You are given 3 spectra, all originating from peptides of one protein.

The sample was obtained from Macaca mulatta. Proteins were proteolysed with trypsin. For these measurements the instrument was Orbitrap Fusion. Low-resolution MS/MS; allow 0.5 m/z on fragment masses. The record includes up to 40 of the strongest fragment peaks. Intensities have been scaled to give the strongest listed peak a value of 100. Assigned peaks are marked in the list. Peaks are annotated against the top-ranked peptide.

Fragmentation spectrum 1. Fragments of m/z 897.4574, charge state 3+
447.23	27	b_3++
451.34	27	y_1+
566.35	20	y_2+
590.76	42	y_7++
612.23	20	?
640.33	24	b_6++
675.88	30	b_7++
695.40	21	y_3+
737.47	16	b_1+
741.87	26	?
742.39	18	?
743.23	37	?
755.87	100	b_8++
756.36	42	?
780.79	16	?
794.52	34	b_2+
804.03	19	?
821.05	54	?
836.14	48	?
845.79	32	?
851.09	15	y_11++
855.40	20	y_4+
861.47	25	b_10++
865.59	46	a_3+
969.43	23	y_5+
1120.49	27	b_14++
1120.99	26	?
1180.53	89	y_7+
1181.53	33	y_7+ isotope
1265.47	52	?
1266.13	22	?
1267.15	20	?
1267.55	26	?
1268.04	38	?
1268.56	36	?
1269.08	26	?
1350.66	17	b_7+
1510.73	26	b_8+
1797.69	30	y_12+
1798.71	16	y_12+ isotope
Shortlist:
1) (tmtpro)-K(tmtpro)GVPC(cam)EAC(cam)PNNC(cam)EDK(tmtpro) (0.99)

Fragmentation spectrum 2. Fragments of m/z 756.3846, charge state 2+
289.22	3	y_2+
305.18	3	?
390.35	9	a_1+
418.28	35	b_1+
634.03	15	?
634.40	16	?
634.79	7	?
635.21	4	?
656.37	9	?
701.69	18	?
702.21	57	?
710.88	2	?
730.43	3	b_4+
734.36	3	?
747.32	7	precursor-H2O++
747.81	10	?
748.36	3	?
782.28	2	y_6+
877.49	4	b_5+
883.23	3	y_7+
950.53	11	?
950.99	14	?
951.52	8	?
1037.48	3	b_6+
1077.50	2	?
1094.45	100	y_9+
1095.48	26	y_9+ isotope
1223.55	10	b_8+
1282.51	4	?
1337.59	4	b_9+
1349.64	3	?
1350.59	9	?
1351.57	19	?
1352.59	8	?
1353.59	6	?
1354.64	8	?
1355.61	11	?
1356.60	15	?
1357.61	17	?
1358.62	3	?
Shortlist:
1) (tmtpro)-LPNTFC(cam)GENR (0.99)

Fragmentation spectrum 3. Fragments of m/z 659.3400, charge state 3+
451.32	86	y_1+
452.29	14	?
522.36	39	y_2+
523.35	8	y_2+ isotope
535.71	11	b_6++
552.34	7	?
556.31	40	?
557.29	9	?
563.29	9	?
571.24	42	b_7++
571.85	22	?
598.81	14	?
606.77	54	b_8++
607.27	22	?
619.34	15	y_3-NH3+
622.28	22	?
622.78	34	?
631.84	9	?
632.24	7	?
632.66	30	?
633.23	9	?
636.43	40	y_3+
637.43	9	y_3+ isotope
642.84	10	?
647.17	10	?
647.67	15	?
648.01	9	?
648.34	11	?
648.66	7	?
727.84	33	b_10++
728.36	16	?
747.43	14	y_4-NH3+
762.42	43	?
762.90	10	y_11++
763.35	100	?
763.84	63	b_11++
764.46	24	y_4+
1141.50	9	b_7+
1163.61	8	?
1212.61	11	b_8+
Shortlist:
1) (tmtpro)-M(ox)SWSEEAAQNAK(tmtpro) (0.99)

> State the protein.
Cysteine-rich secretory protein 1 (CRISP1, Q9XSD3).

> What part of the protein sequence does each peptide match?
MSWSEEAAQNAK (65-76), LPNTFCGENR (94-103), KGVPCEACPNNCEDK (191-205).

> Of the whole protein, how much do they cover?
The peptides include 37 of the 249 residues of the protein (15%).